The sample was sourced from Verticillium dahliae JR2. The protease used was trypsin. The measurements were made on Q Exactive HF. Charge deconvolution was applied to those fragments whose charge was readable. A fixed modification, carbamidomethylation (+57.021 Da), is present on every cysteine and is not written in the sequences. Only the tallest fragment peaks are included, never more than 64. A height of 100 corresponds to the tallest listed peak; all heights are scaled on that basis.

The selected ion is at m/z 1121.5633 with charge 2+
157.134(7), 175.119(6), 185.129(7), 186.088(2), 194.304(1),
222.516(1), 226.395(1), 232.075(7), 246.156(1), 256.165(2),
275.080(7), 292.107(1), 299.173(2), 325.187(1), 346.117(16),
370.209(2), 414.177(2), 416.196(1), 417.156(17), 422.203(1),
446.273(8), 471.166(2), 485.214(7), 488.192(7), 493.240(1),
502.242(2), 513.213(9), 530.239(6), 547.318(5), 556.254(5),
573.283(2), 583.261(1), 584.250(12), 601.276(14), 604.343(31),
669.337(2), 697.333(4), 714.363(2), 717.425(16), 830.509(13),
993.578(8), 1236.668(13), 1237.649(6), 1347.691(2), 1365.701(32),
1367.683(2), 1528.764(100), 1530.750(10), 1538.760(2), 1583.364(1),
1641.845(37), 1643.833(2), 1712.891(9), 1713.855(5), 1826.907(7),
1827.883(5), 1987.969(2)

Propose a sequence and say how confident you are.
AIACNAIYEDQYLLGTSLAR
Confidence: 0.99

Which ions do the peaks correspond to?
y13+ = 1528.764 | y14+ = 1641.845 | y12+ = 1365.701 | y6+ = 604.343 | internal-ACNA = 417.156 | y7+ = 717.425 | internal-ACN = 346.117 | b6+ = 601.276 | y11+ = 1236.668 | y8+ = 830.509 | b6-NH3+ = 584.250 | b5-NH3+ = 513.213 | y15+ = 1712.891 | y9+ = 993.578 | y4+ = 446.273 | internal-AC = 232.075 | b2+ = 185.129 | internal-CN = 275.080 | a2+ = 157.134 | y1+ = 175.119 | b5+ = 530.239 | y5+ = 547.318 | b7-NH3+ = 697.333 | b7+ = 714.363 | b3+ = 256.165 | a5+ = 502.242 | y12-H2O+ = 1347.691 | internal-NA = 186.088 | a6+ = 573.283 | internal-NAI = 299.173 | b6-H2O+ = 583.261 | y2+ = 246.156 | b4+ = 416.196

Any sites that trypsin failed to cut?
No site was missed.

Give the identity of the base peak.
Peak m/z 1528.764 -> y13+: the last 13 residues (YEDQYLLGTSLAR), charge 1+.